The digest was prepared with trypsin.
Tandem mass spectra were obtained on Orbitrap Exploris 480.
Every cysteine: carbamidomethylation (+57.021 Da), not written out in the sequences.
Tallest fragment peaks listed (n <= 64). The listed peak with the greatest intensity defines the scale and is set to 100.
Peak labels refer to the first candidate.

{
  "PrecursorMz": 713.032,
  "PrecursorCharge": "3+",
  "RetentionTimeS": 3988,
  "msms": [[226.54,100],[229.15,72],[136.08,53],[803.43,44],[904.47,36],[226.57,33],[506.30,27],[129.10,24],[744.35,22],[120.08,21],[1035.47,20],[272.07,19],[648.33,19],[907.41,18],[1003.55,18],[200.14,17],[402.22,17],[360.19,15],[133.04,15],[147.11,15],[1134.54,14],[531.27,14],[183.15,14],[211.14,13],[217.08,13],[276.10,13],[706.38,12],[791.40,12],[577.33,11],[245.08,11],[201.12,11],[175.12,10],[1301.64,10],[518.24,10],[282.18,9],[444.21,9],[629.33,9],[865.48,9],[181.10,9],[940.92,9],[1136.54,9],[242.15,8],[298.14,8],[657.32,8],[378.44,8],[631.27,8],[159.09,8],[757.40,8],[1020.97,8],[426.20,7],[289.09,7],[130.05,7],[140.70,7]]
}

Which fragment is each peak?
y1 (147.11) | y4 (506.30) | y5 (577.33) | y6 (706.38) | y7 (803.43) | y7(2+) (402.22) | y8 (904.47) | y9 (1003.55) | b2 (245.08) | b6 (631.27) | b7 (744.35) | b8 (907.41) | b9 (1035.47) | b9(2+) (518.24) | b10 (1134.54) | y1-H2O (129.10) | y2-NH3 (229.15) | a2 (217.08) | internal VT (201.12) | internal PEA (298.14) | internal PYV (360.19) | internal PEAPYV (657.32) | Y immonium (136.08)

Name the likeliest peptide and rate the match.
DESGKNIYQVVTPEAPYVK
Est. probability: 0.99

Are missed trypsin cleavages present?
Count: 1. Location: after K5.

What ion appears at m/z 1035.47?
The peak at m/z 1035.47 belongs to b9, i.e. the first 9 residues (DESGKNIYQ), charge 1+.